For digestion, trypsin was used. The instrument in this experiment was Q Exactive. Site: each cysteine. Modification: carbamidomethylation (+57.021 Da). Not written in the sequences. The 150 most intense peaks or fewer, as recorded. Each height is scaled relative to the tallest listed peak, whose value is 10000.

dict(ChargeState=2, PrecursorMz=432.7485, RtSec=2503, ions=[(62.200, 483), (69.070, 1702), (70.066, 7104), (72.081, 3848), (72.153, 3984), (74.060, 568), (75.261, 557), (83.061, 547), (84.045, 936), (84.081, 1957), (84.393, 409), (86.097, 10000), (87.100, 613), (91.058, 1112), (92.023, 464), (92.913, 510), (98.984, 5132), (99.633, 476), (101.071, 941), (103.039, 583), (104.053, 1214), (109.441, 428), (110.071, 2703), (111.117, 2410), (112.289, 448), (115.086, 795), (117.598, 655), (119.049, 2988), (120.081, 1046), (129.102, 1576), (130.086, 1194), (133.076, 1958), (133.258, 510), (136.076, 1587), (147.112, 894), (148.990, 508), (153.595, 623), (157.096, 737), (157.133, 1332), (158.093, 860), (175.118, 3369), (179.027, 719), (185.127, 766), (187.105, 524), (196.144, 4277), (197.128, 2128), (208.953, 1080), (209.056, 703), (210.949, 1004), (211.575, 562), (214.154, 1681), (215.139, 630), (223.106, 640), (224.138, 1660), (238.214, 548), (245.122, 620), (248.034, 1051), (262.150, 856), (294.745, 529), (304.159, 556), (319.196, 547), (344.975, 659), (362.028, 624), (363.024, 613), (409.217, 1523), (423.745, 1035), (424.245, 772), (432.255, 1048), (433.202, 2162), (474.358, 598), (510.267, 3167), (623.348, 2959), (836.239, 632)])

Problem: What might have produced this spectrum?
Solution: QLLTFSR
Assignment confidence: 99%

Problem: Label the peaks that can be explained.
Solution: Imm-T 74.060 | Imm-Q-NH3 84.045 | Imm-L/I 86.097 | Imm-L/I 13C 87.100 | a1 101.071 | Imm-F 120.081 | y1-NH3 158.093 | y1 175.118 | a2 214.154 | b2-H2O 224.138 | y2-NH3 245.122 | y2 262.150 | y3 409.217 | precursor-H2O²⁺ 423.745 | precursor-H2O²⁺ 13C 424.245 | y4 510.267 | y5 623.348

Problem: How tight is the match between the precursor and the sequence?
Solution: The m/z should be 432.7505 in theory, so the error is -4.7 ppm.

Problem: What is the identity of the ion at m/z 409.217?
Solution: The signal at m/z 409.217 is annotated y3: the last 3 residues (FSR), charge 1+.

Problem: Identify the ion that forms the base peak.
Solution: The peak at m/z 86.097 is Imm-L/I: the immonium ion of leucine or isoleucine.